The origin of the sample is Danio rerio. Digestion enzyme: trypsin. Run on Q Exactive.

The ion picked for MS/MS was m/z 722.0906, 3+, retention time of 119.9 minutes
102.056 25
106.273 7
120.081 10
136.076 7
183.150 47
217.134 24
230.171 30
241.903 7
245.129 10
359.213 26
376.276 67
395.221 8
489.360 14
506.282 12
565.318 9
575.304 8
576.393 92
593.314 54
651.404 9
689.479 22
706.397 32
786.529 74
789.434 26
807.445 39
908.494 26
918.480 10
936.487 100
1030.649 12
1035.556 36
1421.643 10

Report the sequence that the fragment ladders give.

The 3+ precursor ion, m/z 722.0906, has neutral mass 2163.250 Da.

y ladder from the C-terminus, baseline water + proton = 19.018:
y1 376.276: +357.258 = K(+229.16)
y2 489.360: +113.084 = L/I
y3 576.393: +87.033 = S
y4 689.479: +113.086 = L/I
y5 786.529: +97.050 = P
y7 1030.649: +244.120 = a gap, perhaps F + P, or L/I + M
From: last y ion; to: whole peptide (MH+); difference: 1133.61 = a stretch of undetermined residues

b ladder (N-terminus first), start = proton (1.007):
b1 359.213: +358.206 = E with the terminal +229.16
b2 506.282: +147.069 = F
b3 593.314: +87.032 = S
b4 706.397: +113.083 = L/I
b5 807.445: +101.048 = T
b6 936.487: +129.042 = E
b7 1035.556: +99.069 = V

The complement of y 1030.649 lies 99.06 from b 1035.556: V

Together the steps give (+229.16)-EFSLTEVV<gap 244.120>PLSLK(+229.16), with each open stretch written as its mass. I and L are not distinguished.

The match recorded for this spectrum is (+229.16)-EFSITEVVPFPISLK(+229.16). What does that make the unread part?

244.120 = PF (calculated 244.121)
The peptide's calculated mass is 2163.260 Da.

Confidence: 99%
Peak assignments: {"102.056": "immonium E", "120.081": "immonium F", "217.134": "internal PF-CO", "230.171": "whole tag", "245.129": "internal PF", "359.213": "b(1)", "376.276": "y(1)", "489.360": "y(2)", "506.282": "b(2)", "565.318": "a(3)", "575.304": "b(3)-H2O", "576.393": "y(3)", "593.314": "b(3)", "689.479": "y(4)", "706.397": "b(4)", "786.529": "y(5)", "789.434": "b(5)-H2O", "807.445": "b(5)", "908.494": "a(6)", "918.480": "b(6)-H2O", "936.487": "b(6)", "1030.649": "y(7)", "1035.556": "b(7)"}